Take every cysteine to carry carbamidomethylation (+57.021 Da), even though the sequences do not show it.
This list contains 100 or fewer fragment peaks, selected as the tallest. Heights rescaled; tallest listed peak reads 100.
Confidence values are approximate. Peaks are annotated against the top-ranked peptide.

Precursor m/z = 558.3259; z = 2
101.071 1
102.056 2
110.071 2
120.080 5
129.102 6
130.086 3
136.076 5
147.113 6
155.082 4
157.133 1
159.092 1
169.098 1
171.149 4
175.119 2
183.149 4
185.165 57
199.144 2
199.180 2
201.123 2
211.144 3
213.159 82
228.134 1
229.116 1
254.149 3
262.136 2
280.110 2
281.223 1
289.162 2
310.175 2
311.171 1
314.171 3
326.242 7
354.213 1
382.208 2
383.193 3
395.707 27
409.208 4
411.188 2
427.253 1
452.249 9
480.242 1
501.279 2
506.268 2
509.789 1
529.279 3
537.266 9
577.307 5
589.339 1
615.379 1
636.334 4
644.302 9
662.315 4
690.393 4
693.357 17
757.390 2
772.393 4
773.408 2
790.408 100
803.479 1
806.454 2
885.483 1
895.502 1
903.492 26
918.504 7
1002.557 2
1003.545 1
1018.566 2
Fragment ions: y8 790.41; b2 213.16; a2 185.17; y8^2 395.71; y9 903.49; y7 693.36; y5 537.27; y9^2 452.25; b3 326.24; y1 147.11; y1-H2O 129.10; immonium F 120.08; internal LP-CO 183.15; y8-H2O 772.39; y6 636.33; internal PG 155.08; y3 409.21; internal LP 211.14; internal PGVGAF 529.28; y1-NH3 130.09; internal PGV 254.15; y2 262.14; internal PGVGA 382.21; y10 1002.56; internal PGVG 311.17; y9-H2O 885.48; y4 480.24; internal VGA 228.13
Best hit: LVLPGVGAFDK
Posterior probability: 0.99
Next best: none
Modifications: none | Chemical formula: C53H86N12O14 | Error: -1.3 ppm | Protein: Imidazole glycerol phosphate synthase subunit HisH (hisH2, Q7WYR1) | Location: 41-51 | Taxon: Rhizobium johnstonii | Order taken from the database: none

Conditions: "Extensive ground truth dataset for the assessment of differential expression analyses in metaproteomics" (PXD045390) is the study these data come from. For digestion, trypsin was used. Run on Orbitrap Exploris 480, fragmented with HCD.